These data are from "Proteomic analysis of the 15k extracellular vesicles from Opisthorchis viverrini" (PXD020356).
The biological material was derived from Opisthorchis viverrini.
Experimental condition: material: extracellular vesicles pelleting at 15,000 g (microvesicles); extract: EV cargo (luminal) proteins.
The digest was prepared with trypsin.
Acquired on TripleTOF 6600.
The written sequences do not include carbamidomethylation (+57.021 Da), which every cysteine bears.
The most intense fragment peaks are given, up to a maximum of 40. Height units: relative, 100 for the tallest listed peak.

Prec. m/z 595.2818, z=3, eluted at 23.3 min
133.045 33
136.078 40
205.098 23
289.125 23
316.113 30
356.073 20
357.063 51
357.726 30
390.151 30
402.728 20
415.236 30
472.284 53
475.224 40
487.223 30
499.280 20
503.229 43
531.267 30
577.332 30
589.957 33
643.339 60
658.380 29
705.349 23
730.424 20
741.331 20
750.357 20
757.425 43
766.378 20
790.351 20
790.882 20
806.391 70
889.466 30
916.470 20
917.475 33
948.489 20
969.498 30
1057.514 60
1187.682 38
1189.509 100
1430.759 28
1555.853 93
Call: ATCGIPQSYYIDGPNK, 0.90
Formula: C78H118N20O26S; Precursor error: -0.6 ppm; Explained intensity: 22%; Order not shown by the fragments: A1-G4, P6-Y9, I11-D12, G13-K16
Assigned peaks:
133.045 33 imm. C(cam)
136.078 40 imm. Y
205.098 23 ?
289.125 23 ?
316.113 30 ?
356.073 20 ?
357.063 51 ?
357.726 30 ?
390.151 30 b(4)
402.728 20 ?
415.236 30 y(4)
472.284 53 ?
475.224 40 ?
487.223 30 ?
499.280 20 ?
503.229 43 b(5)
531.267 30 ?
577.332 30 ?
589.957 33 ?
643.339 60 y(6)
658.380 29 ?
705.349 23 ?
730.424 20 ?
741.331 20 ?
750.357 20 ?
757.425 43 ?
766.378 20 ?
790.351 20 ?
790.882 20 ?
806.391 70 y(7)
889.466 30 ?
916.470 20 ?
917.475 33 ?
948.489 20 ?
969.498 30 ?
1057.514 60 ?
1187.682 38 ?
1189.509 100 ?
1430.759 28 ?
1555.853 93 ?